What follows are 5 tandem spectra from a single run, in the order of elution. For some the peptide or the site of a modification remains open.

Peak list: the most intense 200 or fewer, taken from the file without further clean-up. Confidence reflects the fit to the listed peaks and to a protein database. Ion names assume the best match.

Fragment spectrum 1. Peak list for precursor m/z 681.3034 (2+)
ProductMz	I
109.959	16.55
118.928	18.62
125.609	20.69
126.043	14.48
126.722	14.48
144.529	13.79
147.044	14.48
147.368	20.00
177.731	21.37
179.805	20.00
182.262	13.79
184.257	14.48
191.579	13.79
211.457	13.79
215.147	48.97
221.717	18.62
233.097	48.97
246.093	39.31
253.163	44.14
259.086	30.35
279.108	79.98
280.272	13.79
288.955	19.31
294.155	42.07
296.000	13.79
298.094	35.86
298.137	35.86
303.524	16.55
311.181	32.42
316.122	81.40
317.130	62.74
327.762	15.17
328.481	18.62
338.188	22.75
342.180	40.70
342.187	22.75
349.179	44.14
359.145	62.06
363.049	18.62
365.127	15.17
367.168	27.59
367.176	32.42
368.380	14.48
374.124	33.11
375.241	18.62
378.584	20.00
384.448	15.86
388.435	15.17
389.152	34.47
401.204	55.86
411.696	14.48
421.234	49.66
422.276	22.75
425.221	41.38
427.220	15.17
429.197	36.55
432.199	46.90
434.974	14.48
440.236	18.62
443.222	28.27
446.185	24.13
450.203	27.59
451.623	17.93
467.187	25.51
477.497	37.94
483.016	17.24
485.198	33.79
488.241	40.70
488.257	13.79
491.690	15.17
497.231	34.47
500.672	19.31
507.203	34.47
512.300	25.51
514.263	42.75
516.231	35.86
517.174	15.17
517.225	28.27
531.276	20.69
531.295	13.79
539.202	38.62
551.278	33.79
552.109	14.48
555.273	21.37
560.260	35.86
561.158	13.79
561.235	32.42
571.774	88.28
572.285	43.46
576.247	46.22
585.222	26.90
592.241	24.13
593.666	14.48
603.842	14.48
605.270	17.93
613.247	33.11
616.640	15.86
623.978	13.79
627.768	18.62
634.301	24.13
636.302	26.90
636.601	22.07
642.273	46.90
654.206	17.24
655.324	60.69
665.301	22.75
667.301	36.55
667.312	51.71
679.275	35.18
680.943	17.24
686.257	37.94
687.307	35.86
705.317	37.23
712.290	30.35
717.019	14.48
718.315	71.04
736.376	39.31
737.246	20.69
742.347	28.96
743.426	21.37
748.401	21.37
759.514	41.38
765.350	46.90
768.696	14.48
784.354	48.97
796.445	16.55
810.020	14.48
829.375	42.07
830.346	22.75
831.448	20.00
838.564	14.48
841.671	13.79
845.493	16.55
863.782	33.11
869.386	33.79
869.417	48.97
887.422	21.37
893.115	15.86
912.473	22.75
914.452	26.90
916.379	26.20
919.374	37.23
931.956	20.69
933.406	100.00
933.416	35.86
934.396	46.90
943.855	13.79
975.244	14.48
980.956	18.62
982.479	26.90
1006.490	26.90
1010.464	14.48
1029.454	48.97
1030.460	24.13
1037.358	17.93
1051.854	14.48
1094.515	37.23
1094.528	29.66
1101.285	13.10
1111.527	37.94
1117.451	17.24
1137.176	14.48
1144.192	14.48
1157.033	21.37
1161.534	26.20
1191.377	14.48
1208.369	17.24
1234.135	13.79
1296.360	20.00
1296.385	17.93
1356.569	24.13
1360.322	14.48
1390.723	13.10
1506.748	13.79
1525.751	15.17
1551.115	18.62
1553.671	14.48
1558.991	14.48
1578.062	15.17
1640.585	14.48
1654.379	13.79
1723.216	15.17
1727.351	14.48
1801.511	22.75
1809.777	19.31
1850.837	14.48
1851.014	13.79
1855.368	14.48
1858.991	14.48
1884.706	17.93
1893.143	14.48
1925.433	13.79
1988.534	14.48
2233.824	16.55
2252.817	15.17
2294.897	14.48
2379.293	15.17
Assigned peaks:
- y(3), 342.180
- y(4), 443.222
- y(6), 718.315
- y(8), 933.406
- b(4), 429.197
- b(5), 516.231
- b(8), 919.374
- y(8)-NH3, 916.379
- y(9)-NH3, 1029.454
- y(10)-CH4SO, 1111.527
- a(4), 401.204
- y(9)-NH3 isotope, 1030.460
Suggested sequence: DAELSQM[Oxidation]QTHVS
Assignment confidence: 0.50

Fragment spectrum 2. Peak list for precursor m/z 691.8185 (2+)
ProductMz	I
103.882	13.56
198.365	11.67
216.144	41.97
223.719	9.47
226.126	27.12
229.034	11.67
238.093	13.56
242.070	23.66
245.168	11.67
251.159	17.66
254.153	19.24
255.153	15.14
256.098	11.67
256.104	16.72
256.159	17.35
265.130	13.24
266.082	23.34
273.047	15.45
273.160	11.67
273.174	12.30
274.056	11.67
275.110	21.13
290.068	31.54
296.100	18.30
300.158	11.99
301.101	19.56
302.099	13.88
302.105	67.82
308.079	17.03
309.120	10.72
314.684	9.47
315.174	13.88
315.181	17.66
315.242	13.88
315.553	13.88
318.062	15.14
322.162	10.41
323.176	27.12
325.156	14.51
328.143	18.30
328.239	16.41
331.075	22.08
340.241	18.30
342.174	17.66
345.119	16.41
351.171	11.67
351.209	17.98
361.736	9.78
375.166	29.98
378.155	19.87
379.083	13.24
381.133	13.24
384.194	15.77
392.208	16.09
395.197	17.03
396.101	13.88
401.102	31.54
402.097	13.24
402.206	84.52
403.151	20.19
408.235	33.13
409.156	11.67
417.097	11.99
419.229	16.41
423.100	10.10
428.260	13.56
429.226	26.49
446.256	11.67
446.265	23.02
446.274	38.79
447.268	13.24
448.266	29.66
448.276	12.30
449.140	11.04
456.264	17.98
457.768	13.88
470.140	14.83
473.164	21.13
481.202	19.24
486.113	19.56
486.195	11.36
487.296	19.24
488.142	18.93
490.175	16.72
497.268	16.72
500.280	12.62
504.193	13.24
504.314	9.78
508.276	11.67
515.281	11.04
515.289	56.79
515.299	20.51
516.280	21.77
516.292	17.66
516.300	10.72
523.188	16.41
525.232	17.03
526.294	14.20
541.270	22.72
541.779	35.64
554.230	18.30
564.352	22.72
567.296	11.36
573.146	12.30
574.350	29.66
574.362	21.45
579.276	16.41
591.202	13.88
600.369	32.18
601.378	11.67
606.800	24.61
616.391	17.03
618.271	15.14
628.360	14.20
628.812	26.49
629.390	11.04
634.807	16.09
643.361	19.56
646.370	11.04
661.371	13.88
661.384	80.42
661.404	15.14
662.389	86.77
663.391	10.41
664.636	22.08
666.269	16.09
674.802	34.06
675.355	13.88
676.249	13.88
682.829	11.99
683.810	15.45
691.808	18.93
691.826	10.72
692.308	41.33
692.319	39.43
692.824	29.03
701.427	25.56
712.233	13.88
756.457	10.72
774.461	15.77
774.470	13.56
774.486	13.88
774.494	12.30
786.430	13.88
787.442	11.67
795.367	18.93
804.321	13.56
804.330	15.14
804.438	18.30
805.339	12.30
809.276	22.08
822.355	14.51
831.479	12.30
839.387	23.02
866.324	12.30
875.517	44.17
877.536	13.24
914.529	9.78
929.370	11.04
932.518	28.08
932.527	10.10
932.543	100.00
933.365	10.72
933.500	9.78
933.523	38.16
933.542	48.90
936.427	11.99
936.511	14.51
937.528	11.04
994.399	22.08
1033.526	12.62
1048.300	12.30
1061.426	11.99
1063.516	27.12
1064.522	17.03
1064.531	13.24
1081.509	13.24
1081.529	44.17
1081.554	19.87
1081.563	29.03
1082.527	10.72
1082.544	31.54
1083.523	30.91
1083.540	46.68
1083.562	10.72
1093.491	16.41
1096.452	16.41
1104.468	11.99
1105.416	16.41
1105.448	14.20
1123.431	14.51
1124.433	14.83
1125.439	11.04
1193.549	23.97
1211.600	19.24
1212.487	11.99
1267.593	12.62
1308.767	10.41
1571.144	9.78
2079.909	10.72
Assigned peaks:
- y(4), 446.265
- y(5), 574.350
- y(6), 661.384
- y(7), 774.461
- y(8), 875.517
- y(9), 932.543
- y(10), 1081.529
- y(10)^2+, 541.270
- y(12), 1267.593
- b(3), 302.099
- b(8), 809.276
- b(10), 994.399
- b(11), 1123.431
- y(4)-NH3, 429.226
- y(7)-H2O, 756.457
- y(9)-H2O, 914.529
- y(9)-H2O^2+, 457.768
- y(10)-H2O, 1063.516
- y(11)-NH3, 1193.549
- b(11)-H2O, 1105.416
- y(4) isotope, 447.268
- y(10)-H2O isotope, 1064.522
- y(10) isotope, 1082.527
- b(11) isotope, 1124.433
- b(11) 2nd isotope, 1125.439
Suggested sequence: DGEC[+45.9877]GTLSKGELK
Assignment confidence: 0.90

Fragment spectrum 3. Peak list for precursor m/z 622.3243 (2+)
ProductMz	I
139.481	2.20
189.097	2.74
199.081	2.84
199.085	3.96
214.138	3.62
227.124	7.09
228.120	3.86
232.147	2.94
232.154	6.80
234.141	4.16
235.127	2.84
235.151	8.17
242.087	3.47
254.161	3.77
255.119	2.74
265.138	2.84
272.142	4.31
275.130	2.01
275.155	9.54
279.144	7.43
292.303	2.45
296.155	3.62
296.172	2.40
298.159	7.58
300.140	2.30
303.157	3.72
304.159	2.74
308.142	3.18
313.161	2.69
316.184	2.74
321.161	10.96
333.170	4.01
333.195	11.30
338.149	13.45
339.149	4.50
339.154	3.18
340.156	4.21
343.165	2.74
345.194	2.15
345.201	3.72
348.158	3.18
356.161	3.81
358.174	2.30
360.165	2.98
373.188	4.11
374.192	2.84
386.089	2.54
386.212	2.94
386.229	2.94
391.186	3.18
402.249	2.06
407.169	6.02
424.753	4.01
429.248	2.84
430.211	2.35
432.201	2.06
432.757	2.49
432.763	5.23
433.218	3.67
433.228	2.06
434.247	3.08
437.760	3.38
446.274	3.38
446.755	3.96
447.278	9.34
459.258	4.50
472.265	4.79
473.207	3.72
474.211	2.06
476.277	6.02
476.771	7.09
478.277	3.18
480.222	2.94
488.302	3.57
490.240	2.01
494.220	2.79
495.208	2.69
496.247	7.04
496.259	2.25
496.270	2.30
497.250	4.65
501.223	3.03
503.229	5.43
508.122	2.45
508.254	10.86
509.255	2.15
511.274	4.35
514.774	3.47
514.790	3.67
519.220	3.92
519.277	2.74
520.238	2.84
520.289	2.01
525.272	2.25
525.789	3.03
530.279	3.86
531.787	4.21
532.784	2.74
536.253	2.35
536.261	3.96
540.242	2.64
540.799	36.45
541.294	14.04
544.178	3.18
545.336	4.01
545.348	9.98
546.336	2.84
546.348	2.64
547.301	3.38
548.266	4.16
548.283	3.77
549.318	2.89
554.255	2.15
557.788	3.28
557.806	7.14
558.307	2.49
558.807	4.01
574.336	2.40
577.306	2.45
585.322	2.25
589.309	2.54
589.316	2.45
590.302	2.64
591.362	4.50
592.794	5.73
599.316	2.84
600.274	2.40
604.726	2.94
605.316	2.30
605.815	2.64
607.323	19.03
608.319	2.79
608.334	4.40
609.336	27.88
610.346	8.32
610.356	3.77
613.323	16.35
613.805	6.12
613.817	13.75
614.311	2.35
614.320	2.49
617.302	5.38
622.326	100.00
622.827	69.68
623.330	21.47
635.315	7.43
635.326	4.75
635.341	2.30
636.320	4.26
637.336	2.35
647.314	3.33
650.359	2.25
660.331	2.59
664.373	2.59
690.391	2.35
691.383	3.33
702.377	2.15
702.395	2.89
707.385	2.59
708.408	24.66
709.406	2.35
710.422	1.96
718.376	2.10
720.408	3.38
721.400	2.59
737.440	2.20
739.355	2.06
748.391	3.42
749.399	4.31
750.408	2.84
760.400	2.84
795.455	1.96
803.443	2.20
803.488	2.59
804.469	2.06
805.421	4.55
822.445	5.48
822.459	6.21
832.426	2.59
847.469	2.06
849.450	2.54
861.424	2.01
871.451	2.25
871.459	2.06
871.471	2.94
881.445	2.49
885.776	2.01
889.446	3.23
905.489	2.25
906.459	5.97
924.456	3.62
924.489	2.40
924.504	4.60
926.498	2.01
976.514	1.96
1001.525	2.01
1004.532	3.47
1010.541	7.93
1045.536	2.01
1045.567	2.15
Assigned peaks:
- y(4), 496.247
- y(5), 609.336
- y(6), 708.408
- y(7), 871.471
- y(9)^2+, 557.806
- b(3), 373.188
- b(4), 536.253
- b(5), 635.315
- b(6), 748.391
- b(7), 849.450
- b(8), 906.459
- b(9)^2+, 531.787
- y(2)-NH3, 321.161
- y(5)-H2O^2+, 296.172
- y(6)-H2O, 690.391
- y(6)-NH3, 691.383
- y(8)-NH3, 1010.541
- b(3)-NH3, 356.161
- b(4)-NH3, 519.220
- b(5)-H2O, 617.302
- b(7)-NH3, 832.426
- b(8)-NH3, 889.446
- b(9)-NH3, 1045.536
- a(3), 345.194
- a(4), 508.254
- a(5), 607.323
- a(6), 720.408
- precursor-H2O^2+, 613.323
- precursor-NH3^2+, 613.817
- precursor^2+, 622.326
- y(4) isotope, 497.250
- a(4) isotope, 509.255
- y(9)^2+ isotope, 558.307
- precursor-NH3^2+ isotope, 614.320
- precursor^2+ isotope, 622.827
- precursor^2+ 2nd isotope, 623.330
- b(5) isotope, 636.320
- y(6) isotope, 709.406
Suggested sequence: ESRYVLTGRY
Assignment confidence: 0.98
Intensity explained: 41%

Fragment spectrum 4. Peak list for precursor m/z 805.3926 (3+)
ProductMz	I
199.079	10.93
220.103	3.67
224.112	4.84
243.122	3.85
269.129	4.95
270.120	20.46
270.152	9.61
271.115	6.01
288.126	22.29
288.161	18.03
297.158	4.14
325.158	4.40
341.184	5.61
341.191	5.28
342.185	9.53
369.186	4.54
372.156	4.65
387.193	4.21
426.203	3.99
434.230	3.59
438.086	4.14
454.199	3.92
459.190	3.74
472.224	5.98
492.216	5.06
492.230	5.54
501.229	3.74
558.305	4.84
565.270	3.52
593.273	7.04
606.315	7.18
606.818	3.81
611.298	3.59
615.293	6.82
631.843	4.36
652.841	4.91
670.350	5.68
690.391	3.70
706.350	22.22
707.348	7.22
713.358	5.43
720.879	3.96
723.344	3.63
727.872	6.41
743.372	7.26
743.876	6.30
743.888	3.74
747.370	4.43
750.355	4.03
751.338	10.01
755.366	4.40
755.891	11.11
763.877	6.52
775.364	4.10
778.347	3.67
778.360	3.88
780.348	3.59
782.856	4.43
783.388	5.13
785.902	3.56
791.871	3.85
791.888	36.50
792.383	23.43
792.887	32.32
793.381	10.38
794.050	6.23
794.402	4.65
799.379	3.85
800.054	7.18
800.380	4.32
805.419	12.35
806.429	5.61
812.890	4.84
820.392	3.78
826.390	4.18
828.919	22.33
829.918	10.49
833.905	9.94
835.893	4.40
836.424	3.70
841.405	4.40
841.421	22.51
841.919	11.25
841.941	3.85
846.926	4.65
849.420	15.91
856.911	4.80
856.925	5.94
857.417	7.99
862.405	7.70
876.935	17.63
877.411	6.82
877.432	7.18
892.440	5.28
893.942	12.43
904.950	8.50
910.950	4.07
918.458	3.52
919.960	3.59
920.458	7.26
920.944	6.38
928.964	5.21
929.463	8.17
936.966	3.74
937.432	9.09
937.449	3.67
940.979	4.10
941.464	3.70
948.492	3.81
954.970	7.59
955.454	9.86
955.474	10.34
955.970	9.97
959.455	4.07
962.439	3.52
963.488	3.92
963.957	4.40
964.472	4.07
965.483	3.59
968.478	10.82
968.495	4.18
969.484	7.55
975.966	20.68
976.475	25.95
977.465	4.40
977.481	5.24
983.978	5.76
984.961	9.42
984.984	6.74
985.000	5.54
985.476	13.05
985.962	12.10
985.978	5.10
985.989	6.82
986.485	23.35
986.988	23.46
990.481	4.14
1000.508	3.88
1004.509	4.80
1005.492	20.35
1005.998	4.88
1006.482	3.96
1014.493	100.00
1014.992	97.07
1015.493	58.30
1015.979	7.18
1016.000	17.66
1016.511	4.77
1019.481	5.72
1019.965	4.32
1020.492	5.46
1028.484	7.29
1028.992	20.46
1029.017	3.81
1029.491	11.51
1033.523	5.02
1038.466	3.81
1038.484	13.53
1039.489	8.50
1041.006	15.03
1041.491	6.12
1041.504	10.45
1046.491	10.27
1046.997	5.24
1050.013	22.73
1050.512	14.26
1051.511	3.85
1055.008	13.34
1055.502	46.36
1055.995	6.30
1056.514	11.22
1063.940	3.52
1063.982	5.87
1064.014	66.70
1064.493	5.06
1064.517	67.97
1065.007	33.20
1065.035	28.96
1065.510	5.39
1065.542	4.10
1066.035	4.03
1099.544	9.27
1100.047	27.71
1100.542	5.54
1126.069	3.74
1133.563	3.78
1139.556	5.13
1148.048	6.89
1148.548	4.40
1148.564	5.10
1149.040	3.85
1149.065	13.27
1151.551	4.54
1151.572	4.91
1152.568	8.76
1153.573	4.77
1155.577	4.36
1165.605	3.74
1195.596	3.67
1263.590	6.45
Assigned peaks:
- y(9), 937.432
- y(10), 1038.484
- y(11), 1151.572
- y(15)^2+, 828.919
- y(17)^2+, 928.964
- y(18)^2+, 985.962
- y(19)^2+, 1014.493
- y(21)^2+, 1099.544
- b(4), 387.193
- b(10)^2+, 501.229
- b(12), 1263.590
- b(18)^2+, 984.984
- b(19)^2+, 1028.484
- b(20)^2+, 1064.014
- b(22)^2+, 1148.048
- y(4)-H2O, 341.184
- y(8)-H2O, 862.405
- y(11)-H2O, 1133.563
- y(15)-NH3^2+, 820.392
- y(17)-H2O^2+, 919.960
- y(17)-NH3^2+, 920.458
- y(18)-NH3^2+, 977.465
- y(19)-H2O^2+, 1005.492
- b(5)-H2O, 426.203
- b(10)-H2O^2+, 492.230
- b(17)-H2O^2+, 918.458
- b(18)-H2O^2+, 975.966
- b(19)-H2O^2+, 1019.481
- b(19)-NH3^2+, 1019.965
- b(20)-H2O^2+, 1055.008
- b(20)-NH3^2+, 1055.502
- b(22)-NH3^2+, 1139.556
- precursor-H2O^3+, 799.379
- int GRYD, 492.216
- y(17)^2+ isotope, 929.463
- b(18)-H2O^2+ isotope, 976.475
- y(19)-H2O^2+ isotope, 1005.998
- y(19)^2+ isotope, 1014.992
- y(19)^2+ 2nd isotope, 1015.493
- y(19)^2+ 3rd isotope, 1016.000
- y(10) isotope, 1039.489
- b(20)-NH3^2+ isotope, 1055.995
- b(20)^2+ isotope, 1064.517
- b(22)^2+ isotope, 1148.548
- b(22)^2+ 2nd isotope, 1149.040
Suggested sequence: ESAVGNAESRYVLTGRYDSAPAT
Assignment confidence: 0.98
Intensity explained: 38%

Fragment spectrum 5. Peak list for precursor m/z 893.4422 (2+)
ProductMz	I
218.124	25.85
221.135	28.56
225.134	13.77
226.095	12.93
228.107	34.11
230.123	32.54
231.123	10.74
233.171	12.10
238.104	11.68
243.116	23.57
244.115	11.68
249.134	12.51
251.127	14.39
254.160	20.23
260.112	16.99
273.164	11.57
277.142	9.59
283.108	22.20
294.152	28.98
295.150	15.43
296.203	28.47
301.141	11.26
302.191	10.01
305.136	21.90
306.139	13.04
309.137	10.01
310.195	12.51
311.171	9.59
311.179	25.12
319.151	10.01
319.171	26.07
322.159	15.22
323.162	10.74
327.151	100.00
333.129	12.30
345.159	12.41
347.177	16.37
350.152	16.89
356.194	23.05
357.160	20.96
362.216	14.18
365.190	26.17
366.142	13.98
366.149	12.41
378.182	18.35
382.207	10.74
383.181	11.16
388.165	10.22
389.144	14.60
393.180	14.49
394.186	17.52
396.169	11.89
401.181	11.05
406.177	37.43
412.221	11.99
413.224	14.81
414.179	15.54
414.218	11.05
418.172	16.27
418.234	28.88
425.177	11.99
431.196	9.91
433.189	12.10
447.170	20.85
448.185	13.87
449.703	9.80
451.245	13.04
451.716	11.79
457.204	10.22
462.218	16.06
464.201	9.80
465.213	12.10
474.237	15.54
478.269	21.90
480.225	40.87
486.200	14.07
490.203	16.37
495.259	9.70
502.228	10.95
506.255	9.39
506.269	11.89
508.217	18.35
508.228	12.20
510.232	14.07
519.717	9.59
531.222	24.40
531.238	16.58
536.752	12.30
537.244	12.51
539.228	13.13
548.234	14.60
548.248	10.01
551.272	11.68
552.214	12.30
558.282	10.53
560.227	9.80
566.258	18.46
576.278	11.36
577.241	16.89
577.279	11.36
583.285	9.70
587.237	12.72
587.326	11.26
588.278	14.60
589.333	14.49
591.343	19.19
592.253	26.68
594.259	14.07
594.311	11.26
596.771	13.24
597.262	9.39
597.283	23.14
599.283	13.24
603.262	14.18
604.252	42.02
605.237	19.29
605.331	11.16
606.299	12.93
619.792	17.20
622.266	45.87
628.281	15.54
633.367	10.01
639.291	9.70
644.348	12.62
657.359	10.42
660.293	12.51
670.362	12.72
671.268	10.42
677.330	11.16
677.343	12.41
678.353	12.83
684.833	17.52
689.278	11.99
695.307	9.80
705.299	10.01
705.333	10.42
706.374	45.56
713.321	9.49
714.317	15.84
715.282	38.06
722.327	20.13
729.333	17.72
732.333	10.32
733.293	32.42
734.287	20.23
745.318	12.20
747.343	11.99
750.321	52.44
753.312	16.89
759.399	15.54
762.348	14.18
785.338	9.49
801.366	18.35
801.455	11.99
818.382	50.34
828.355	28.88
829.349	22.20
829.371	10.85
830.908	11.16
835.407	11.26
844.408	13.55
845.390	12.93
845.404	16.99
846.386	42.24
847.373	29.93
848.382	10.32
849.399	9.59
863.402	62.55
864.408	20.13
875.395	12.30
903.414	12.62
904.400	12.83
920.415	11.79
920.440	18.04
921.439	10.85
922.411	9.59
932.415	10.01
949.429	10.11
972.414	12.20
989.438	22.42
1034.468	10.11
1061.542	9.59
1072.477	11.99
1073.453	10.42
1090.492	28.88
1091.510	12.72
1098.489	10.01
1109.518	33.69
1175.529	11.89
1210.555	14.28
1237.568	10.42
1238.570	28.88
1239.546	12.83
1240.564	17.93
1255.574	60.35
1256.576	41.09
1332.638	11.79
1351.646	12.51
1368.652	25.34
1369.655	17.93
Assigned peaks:
- y(5), 418.234
- b(3), 345.159
- b(4), 508.217
- b(5), 622.266
- b(6), 750.321
- b(7), 863.402
- b(8), 920.440
- b(11), 1255.574
- b(12), 1368.652
- b(3)-H2O, 327.151
- b(4)-H2O, 490.203
- b(5)-H2O, 604.252
- b(5)-NH3, 605.237
- b(6)-NH3, 733.293
- b(7)-H2O, 845.390
- b(7)-NH3, 846.386
- b(8)-NH3, 903.414
- b(9)-H2O, 989.438
- b(10)-H2O, 1090.492
- b(11)-H2O, 1237.568
- b(11)-NH3, 1238.570
- b(12)-NH3, 1351.646
- a(4), 480.225
- a(6), 722.327
- a(7), 835.407
- int NQL, 356.194
- int GSTF, 393.180
- int WYNQ, 592.253
- b(7) isotope, 864.408
- b(8) isotope, 921.439
- b(11) isotope, 1256.576
- b(12) isotope, 1369.655
Suggested sequence: GTWYNQLGSTFIVTAGA
Assignment confidence: 0.90
Intensity explained: 27%

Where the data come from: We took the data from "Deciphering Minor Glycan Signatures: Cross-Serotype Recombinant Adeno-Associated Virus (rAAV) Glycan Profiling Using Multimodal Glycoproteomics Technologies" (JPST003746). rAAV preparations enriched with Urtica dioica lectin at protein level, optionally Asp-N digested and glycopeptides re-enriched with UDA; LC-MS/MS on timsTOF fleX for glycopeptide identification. Sample details: organism: adeno-associated virus (recombinant vector); strain: AAV serotype 5; material: purified recombinant AAV vector preparation. Digestion: Asp-N. The spectra were recorded on timsTOF fleX MALDI-2.